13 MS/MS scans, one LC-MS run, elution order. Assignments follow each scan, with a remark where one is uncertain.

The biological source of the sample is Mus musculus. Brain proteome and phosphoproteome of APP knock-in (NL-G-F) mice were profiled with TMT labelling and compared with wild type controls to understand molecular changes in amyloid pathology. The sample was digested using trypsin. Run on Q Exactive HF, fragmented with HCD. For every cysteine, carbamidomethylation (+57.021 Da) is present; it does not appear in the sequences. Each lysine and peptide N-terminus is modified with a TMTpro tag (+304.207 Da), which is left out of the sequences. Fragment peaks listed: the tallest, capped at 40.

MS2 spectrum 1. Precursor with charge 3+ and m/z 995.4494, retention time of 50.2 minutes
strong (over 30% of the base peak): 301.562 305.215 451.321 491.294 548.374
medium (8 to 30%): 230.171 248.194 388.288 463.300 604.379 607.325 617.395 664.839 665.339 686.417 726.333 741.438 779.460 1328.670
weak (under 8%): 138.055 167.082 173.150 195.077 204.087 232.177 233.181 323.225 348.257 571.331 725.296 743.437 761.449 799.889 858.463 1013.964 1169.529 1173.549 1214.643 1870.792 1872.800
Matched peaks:
451.321  y1
548.374  y2
491.294  b1
604.379  b2
741.438  b3
607.325  b8^2
1328.670  b9
664.839  b9^2
617.395  y3-H3PO4
761.449  y5-H3PO4
463.300  a1
305.215  cleaved tag
665.339  b9^2+i
Candidate: WLHSGRGDDAS(+79.97)EEGQNGSS(+79.97)PK picked at isotope +2
P(correct): 70%
Not ruled out: WLHSGRGDDAS(+79.97)EEGQN(+0.98)GS(+79.97)SPK picked at isotope +1 10%

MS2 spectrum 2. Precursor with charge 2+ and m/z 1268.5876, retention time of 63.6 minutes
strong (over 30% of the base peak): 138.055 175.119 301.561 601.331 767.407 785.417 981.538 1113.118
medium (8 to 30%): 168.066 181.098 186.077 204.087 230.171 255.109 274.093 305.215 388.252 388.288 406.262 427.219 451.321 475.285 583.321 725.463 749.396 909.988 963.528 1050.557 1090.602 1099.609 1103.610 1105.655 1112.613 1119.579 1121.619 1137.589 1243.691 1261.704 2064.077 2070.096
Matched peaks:
175.119  y1
601.331  y5
785.417  y7
981.538  y9
406.262  b1
583.321  y5-H2O
767.407  y7-H2O
963.528  y9-H2O
1050.557  y10-H3PO4
1137.589  y11-H3PO4
475.285  b2-H3PO4
427.219  internal PTLD
305.215  cleaved tag
Candidate: TS(+79.97)S(+79.97)KESS(+79.97)PVPSPTLDR
P(correct): 55%
Not ruled out: TS(+79.97)SKES(+79.97)S(+79.97)PVPSPTLDR 15%; TSS(+79.97)KES(+79.97)S(+79.97)PVPSPTLDR 5%; TS(+79.97)S(+79.97)KESSPVPS(+79.97)PTLDR 5%
From protein: Spectrin beta chain, non-erythrocytic 1 (Sptbn1, Q62261)
Location: 2158-2173

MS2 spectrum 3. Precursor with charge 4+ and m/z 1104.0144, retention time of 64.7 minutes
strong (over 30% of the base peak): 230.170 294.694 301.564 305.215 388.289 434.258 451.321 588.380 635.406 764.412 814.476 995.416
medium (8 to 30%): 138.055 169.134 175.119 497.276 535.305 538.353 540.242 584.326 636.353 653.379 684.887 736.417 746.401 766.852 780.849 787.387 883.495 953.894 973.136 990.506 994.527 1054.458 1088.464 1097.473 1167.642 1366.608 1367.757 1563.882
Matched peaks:
451.321  y1
588.380  y2
294.694  y2^2
814.476  y4
434.258  b1
535.305  b2
636.353  b3
764.412  b4
990.506  b6
1366.608  b9
780.849  b11^2
953.894  b14^2
1097.473  b17^2
883.495  y5-H3PO4
1167.642  y8-H3PO4
584.326  y8-H3PO4^2
1367.757  y10-H3PO4
1563.882  y12-H3PO4
746.401  b4-H2O
995.416  b15-H2O^2
1088.464  b17-H2O^2
736.417  a4
305.215  cleaved tag
Candidate: ETTQPETCDGHGCETVSPSNSATPVSLGVQS(+79.97)PEHK picked at isotope +1
P(correct): 90%
Bonds covered: 12 of 34
From protein: Ankyrin-2 (Ank2, Q8C8R3)
Location: 2725-2759

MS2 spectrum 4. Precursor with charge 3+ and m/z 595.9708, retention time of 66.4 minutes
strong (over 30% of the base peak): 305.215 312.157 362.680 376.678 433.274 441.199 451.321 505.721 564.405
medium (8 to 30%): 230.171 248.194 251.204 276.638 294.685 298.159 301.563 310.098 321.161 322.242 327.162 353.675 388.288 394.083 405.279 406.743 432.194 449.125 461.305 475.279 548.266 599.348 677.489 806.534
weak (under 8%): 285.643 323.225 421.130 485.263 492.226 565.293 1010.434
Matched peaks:
475.279  y4
441.199  y8^2
432.194  y8-H2O^2
305.215  cleaved tag
Candidate: GRAGAEGT(+79.97)PGARGSR picked at isotope +2
P(correct): 30%
Not ruled out: GRAGAEGTPGARGS(+79.97)R picked at isotope +2 30%

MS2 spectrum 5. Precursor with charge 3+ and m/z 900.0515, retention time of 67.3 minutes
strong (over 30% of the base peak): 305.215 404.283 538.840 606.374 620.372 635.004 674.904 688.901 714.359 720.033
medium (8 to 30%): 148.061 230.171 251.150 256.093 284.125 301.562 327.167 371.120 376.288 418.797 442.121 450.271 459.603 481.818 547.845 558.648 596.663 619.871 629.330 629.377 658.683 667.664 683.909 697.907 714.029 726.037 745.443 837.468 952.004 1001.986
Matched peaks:
148.061  y1
404.283  b1
418.797  b2^2
481.818  b4-H3PO4^2
538.840  b5-H3PO4^2
620.372  b6-H3PO4^2
688.901  b7-H3PO4^2
745.443  b8-H3PO4^2
376.288  a1
305.215  cleaved tag
Candidate: VKGS(+79.97)NYHLS(+79.97)DNDAS(+79.97)DVE
P(correct): 60%

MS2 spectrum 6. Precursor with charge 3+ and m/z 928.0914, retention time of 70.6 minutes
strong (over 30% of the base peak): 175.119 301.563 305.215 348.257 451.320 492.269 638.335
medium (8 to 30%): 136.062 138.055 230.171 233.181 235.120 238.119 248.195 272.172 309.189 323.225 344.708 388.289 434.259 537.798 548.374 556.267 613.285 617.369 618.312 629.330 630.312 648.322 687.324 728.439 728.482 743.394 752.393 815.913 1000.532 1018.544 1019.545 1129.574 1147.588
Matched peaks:
175.119  y1
556.267  y4
630.312  b9^2
687.324  b10^2
492.269  y4-CH4SO
617.369  b3-H3PO4
309.189  b3-H3PO4^2
344.708  b4-H3PO4^2
537.798  b8-H3PO4^2
638.335  b10-H3PO4^2
752.393  b12-H3PO4^2
305.215  cleaved tag
Candidate: RSS(+79.97)AGSLESNVEGSIISS(+79.97)PHM(+15.99)R picked at isotope +1
P(correct): 30%
Not ruled out: RS(+79.97)SAGSLESNVEGSIISS(+79.97)PHM(+15.99)R picked at isotope +1 10%; RSS(+79.97)AGSLESNVEGSIIS(+79.97)SPHM(+15.99)R picked at isotope +1 10%; RSS(+79.97)AGSLESNVEGS(+79.97)IISSPHM(+15.99)R picked at isotope +1 5%

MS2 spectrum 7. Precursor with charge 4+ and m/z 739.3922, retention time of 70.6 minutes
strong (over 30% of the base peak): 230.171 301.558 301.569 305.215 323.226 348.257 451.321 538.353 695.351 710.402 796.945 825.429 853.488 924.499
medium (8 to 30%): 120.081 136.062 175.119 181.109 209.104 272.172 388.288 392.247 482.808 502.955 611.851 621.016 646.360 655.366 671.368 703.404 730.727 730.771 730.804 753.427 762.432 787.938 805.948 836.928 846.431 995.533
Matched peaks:
451.321  y1
538.353  y2
710.402  y4
825.429  y5
924.499  y6
995.533  y7
392.247  b1
482.808  b4-H3PO4^2
611.851  b6-H3PO4^2
655.366  b7-H3PO4^2
695.351  b7-H2O^2
762.432  b9-H3PO4^2
805.948  b10-H3PO4^2
846.431  b10-NH3^2
181.109  internal HA-CO
209.104  internal HA
305.215  cleaved tag
Candidate: SAKS(+79.97)EESLTSLHAVDGDSK picked at isotope +1
P(correct): 85%
Not ruled out: S(+79.97)AKSEESLTSLHAVDGDSK picked at isotope +1 10%
Bonds covered: 7 of 18
From protein: Rho GTPase-activating protein 32 (Arhgap32, Q811P8)
Location: 703-721

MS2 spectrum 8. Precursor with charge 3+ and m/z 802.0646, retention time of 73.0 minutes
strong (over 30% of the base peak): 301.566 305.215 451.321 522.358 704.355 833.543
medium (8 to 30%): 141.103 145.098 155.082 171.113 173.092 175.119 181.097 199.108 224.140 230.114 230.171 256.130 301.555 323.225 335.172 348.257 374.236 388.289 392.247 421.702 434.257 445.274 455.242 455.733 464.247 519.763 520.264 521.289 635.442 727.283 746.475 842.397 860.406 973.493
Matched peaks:
451.321  y1
522.358  y2
635.442  y3
833.543  y5
392.247  b1
521.289  b2
704.355  b4-H3PO4
145.098  internal TA-CO
155.082  internal TA-H2O
171.113  internal PT-CO
173.092  internal TA
181.097  internal PT-H2O
199.108  internal PT
230.114  internal TQ
305.215  cleaved tag
Candidate: SES(+79.97)NSS(+79.97)ITATQPTLAK picked at isotope +1
P(correct): 25%
Not ruled out: SES(+79.97)NS(+79.97)SITATQPTLAK picked at isotope +1 15%; SESNS(+79.97)S(+79.97)ITATQPTLAK picked at isotope +1 10%; SES(+79.97)NSSIT(+79.97)ATQPTLAK picked at isotope +1 10%

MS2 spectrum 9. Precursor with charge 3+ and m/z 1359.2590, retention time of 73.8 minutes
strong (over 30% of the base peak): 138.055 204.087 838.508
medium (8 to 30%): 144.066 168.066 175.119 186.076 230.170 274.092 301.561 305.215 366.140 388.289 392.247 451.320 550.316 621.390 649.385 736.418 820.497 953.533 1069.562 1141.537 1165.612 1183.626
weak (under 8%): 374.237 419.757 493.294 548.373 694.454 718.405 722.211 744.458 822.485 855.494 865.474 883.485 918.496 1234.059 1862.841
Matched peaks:
175.119  y1
694.454  y3
838.508  y5
419.757  y5^2
953.533  y6
1183.626  y8
392.247  b1
493.294  b2
550.316  b3
649.385  b4
736.418  b5
883.485  b6
1069.562  b7
820.497  y5-H2O
1165.612  y8-H2O
1141.537  y17-NH3^2
718.405  b5-H2O
865.474  b6-H2O
621.390  a4
855.494  a6
305.215  cleaved tag
Candidate: STGVSFWT(+79.97)QDS(+79.97)DENEQERQSDTEDGSSKR picked at isotope +2
P(correct): 25%
Not ruled out: STGVSFWT(+79.97)QDSDENEQERQS(+79.97)DTEDGSSKR picked at isotope +2 25%; STGVSFWTQDS(+79.97)DENEQERQS(+79.97)DTEDGSSKR picked at isotope +2 25%; STGVSFWTQDS(+79.97)DEN(+0.98)EQERQS(+79.97)DTEDGSSKR picked at isotope +1 5%

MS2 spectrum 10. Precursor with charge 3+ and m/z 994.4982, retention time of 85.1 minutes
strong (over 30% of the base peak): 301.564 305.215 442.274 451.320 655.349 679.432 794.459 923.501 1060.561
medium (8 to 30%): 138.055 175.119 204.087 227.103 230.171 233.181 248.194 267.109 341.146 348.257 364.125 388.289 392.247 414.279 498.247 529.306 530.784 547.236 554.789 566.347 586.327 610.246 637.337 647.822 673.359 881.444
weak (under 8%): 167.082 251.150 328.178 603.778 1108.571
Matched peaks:
451.320  y1
566.347  y2
679.432  y3
794.459  y4
923.501  y5
1060.561  y6
530.784  y6^2
442.274  b1
529.306  b2
586.327  b3
547.236  b7^2
603.778  b8^2
655.349  b4-H3PO4
328.178  b4-H3PO4^2
881.444  b6-H3PO4
498.247  b7-H3PO4^2
1108.571  b8-H3PO4
554.789  b8-H3PO4^2
647.822  b10-H3PO4^2
414.279  a1
227.103  internal PE
251.150  internal IH
267.109  internal HE
341.146  internal PEN
305.215  cleaved tag
Candidate: HSGS(+79.97)PENLGESTLNIHEDLDK picked at isotope +1
P(correct): 90%
Bonds covered: 11 of 20
From protein: Nuclear receptor coactivator 7 (Ncoa7, Q6DFV7)
Location: 497-517

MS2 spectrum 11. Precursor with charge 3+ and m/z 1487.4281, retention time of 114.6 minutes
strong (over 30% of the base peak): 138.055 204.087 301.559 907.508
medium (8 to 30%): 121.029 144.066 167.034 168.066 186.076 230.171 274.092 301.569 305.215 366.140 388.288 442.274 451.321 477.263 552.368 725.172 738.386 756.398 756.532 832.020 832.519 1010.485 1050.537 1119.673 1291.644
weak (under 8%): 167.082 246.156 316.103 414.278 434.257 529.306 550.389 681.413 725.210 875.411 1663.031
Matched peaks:
451.321  y1
552.368  y2
681.413  y3
907.508  y5
1663.031  y9
832.020  y9^2
442.274  b1
529.306  b2
756.398  b5-H3PO4
414.278  a1
756.532  internal PILK
305.215  cleaved tag
832.519  y9^2+i
Candidate: HSGTS(+79.97)PQASPALLTEEGS(+79.97)PTAPTDPILKPEETK picked at isotope +1
P(correct): 25%
Not ruled out: HSGTS(+79.97)PQAS(+79.97)PALLTEEGSPTAPTDPILKPEETK picked at isotope +1 15%; HSGTSPQAS(+79.97)PALLTEEGS(+79.97)PTAPTDPILKPEETK picked at isotope +1 10%; HSGTS(+79.97)PQASPALLTEEGSPTAPT(+79.97)DPILKPEETK picked at isotope +1 10%

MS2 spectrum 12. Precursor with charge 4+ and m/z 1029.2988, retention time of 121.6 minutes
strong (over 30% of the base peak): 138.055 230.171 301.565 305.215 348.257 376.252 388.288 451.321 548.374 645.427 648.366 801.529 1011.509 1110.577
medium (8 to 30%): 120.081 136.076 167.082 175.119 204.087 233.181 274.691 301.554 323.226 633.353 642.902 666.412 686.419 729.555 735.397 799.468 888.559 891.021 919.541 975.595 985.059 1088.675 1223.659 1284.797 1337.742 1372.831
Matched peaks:
175.119  y1
801.529  y4
888.559  y5
975.595  y6
1088.675  y7
1284.797  y9
642.902  y9^2
686.419  y10^2
799.468  y12^2
376.252  b1
648.366  b4
735.397  b5
1011.509  b7
1110.577  b8
1223.659  b9
919.541  b12-H3PO4^2
348.257  a1
120.081  Imm-F
305.215  cleaved tag
Candidate: ASGQSFEVILKS(+79.97)PSDLS(+79.97)PESPVLSSPPKR picked at isotope +2
P(correct): 70%
Not ruled out: ASGQSFEVILKS(+79.97)PS(+79.97)DLSPESPVLSSPPKR picked at isotope +2 25%
From protein: Stathmin-3 (Stmn3, O70166)
Location: 49-77

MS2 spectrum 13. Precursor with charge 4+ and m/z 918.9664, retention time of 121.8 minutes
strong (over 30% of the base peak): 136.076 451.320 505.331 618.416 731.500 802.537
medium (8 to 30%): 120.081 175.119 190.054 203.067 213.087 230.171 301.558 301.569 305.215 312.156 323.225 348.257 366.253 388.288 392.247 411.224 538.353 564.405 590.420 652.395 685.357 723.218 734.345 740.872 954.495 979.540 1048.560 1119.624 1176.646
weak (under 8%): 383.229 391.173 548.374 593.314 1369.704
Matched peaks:
451.320  y1
538.353  y2
652.395  y3
979.540  y6
734.345  y10^2
392.247  b1
505.331  b2
618.416  b3
731.500  b4
802.537  b5
1119.624  b8
1176.646  b9
1048.560  y7-H2O
593.314  y8-H2O^2
1369.704  y10-H3PO4
685.357  y10-H3PO4^2
954.495  y15-H3PO4^2
590.420  a3
203.067  internal DS
213.087  internal PD
312.156  internal PDV
411.224  internal PDVV
136.076  Imm-Y
305.215  cleaved tag
Candidate: SLLLADSN(+0.98)GYTNLPDVVQPS(+79.97)HSPTENSK
P(correct): 80%
Not ruled out: SLLLADSNGYTNLPDVVQPSHS(+79.97)PTENSK picked at isotope +1 10%
From protein: Misshapen-like kinase 1 (Mink1, Q9JM52)
Location: 873-900